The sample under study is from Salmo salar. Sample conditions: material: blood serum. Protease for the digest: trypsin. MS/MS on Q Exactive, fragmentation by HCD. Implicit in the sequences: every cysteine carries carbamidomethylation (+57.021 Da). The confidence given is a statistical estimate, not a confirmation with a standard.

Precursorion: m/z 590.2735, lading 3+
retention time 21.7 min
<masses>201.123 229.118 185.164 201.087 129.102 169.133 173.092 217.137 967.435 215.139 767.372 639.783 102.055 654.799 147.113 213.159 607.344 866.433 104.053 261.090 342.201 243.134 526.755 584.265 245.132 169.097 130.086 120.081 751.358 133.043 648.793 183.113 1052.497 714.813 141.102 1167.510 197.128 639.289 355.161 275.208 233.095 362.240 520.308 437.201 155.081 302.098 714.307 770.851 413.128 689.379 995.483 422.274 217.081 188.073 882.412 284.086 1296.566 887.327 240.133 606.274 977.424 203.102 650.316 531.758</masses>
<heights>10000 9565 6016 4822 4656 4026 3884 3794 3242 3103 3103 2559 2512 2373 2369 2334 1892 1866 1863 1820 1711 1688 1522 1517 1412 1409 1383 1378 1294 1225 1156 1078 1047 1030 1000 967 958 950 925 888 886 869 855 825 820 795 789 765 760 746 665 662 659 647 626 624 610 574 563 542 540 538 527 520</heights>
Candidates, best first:
1. VELMEN(deam)GEVCSSASKK, 0.99
Mods: deamidation on N6; Monoisotopic mass: 1767.8019 Da; Share of listed intensity explained: 60%; Neutral mass: 1767.799 Da; Stretches of unproven order: V1-E2, S12-A13
Annotated peaks: 102.055 E immonium; 104.053 M immonium; 129.102 y1-18; 130.086 y1-17; 133.043 C(cam) immonium; 147.113 y1; 201.123 a2; 215.139 internal EL-28; 217.137 internal LM-28; 229.118 b2; 233.095 internal ME-28; 243.134 internal EL; 245.132 internal LM; 261.090 internal ME; 275.208 y2; 284.086 internal EN(deam)G-18; 302.098 internal EN(deam)G; 342.201 b3; 362.240 y3; 520.308 y5; 526.755 y10^2; 584.265 y11^2; 607.344 y6; 639.783 y12-18^2; 648.793 y12^2; 714.307 y13^2; 714.813 y13^2 13C; 767.372 y7; 770.851 y14^2; 866.433 y8; 995.483 y9; 1052.497 y10; 1296.566 y12